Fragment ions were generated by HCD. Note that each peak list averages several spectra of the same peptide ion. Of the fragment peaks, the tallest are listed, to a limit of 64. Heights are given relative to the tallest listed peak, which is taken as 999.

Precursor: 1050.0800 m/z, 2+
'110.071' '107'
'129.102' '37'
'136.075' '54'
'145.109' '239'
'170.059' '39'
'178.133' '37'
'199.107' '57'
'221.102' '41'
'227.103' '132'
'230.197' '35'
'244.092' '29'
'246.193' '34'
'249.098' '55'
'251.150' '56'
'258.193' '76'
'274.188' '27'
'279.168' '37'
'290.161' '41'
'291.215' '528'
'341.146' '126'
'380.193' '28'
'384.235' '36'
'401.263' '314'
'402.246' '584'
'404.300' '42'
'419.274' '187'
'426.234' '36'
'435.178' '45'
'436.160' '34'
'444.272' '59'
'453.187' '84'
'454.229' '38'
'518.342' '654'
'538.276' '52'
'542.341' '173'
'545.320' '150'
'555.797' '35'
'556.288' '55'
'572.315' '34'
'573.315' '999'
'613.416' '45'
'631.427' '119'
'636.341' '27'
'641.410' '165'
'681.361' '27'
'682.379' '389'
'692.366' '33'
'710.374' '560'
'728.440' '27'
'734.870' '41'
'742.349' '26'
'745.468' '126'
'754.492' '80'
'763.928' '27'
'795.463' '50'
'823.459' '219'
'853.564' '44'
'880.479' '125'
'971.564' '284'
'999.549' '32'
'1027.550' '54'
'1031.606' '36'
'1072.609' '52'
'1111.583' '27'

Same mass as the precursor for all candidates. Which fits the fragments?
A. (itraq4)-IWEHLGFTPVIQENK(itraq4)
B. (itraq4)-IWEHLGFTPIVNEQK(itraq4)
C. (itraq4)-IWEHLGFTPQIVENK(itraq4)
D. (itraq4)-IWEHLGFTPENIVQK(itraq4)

D = (itraq4)-IWEHLGFTPENIVQK(itraq4).

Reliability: 99%
Annotated peaks: [(291.215, "y1"), (419.274, "y2"), (518.342, "y3"), (631.427, "y4"), (745.468, "y5"), (971.564, "y7"), (1072.609, "y8"), (763.928, "y12++"), (258.193, "b1"), (444.272, "b2"), (573.315, "b3"), (710.374, "b4"), (823.459, "b5"), (880.479, "b6"), (1027.550, "b7"), (734.870, "b11++"), (274.188, "y1-NH3"), (401.263, "y2-H2O"), (402.246, "y2-NH3"), (613.416, "y4-H2O"), (728.440, "y5-NH3"), (692.366, "b4-H2O"), (555.797, "b8-H2O++"), (230.197, "a1"), (545.320, "a3"), (682.379, "a4"), (795.463, "a5"), (999.549, "a7"), (199.107, "int TP"), (227.103, "int PE"), (244.092, "int EN"), (251.150, "int HL"), (341.146, "int PEN"), (380.193, "int EHL"), (435.178, "int WEH-H2O"), (453.187, "int WEH"), (454.229, "int PENI"), (681.361, "int PENIVQ"), (110.071, "immonium H"), (145.109, "tag ion")]